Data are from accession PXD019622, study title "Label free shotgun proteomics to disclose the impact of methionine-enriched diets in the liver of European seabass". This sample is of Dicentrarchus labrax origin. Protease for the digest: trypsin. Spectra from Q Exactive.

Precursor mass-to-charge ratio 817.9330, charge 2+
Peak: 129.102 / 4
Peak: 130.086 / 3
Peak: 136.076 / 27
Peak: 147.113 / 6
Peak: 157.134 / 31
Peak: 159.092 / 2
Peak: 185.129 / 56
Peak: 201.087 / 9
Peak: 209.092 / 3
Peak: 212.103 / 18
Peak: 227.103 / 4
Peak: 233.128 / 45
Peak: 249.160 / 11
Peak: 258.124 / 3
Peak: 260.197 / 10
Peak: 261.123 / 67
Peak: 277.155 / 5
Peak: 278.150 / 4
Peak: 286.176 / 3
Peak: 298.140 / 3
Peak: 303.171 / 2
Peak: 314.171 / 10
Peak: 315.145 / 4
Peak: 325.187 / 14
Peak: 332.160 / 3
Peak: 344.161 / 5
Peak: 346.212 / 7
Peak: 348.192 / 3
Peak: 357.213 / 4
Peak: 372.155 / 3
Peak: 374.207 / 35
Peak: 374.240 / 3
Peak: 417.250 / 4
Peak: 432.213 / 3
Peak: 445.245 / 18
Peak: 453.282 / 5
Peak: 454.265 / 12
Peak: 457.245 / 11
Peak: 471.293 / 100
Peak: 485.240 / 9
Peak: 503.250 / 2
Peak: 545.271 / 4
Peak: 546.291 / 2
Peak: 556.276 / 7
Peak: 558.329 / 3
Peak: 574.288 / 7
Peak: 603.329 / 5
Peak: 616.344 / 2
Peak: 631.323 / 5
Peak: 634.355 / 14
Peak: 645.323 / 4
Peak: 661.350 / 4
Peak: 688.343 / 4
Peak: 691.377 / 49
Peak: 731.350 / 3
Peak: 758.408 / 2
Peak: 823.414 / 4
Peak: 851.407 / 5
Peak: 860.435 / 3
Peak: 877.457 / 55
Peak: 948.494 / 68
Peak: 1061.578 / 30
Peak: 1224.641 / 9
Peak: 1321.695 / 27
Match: IAEPYIAWGYPNLK - almost certain, 99%
Calculated monoisotopic mass: 1633.8504 Da; Precursor error: +0.6 ppm; Matched intensity: 91%; Cleavages seen: 12 of 13; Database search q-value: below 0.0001; Measured neutral mass: 1633.851 Da; Residues the ladder does not order: I1-A2
Fragment annotation: 129.102 (y1-H2O), 130.086 (y1-NH3), 136.076 (imm. Y), 147.113 (y1), 157.134 (a2), 159.092 (imm. W), 185.129 (b2), 201.087 (AE internal), 209.092 (EP-H2O internal), 212.103 (PN internal), 227.103 (EP internal), 233.128 (PY-CO internal), 249.160 (YI-CO internal), 258.124 (AW internal), 260.197 (y2), 261.123 (PY internal), 277.155 (YI internal), 286.176 (a3), 298.140 (AEP internal), 314.171 (b3), 315.145 (AWG internal), 325.187 (PNL internal), 348.192 (YIA internal), 357.213 (y3-NH3), 374.207 (PYI internal), 374.240 (y3), 445.245 (PYIA internal), 453.282 (y4-H2O), 454.265 (y4-NH3), 471.293 (y4), 503.250 (EPYI internal), 546.291 (a5), 556.276 (b5-H2O), 574.288 (b5), 631.323 (PYIAW internal), 634.355 (y5), 661.350 (y11++), 688.343 (PYIAWG internal), 691.377 (y6), 758.408 (b7), 860.435 (y7-NH3), 877.457 (y7), 948.494 (y8), 1061.578 (y9), 1224.641 (y10), 1321.695 (y11)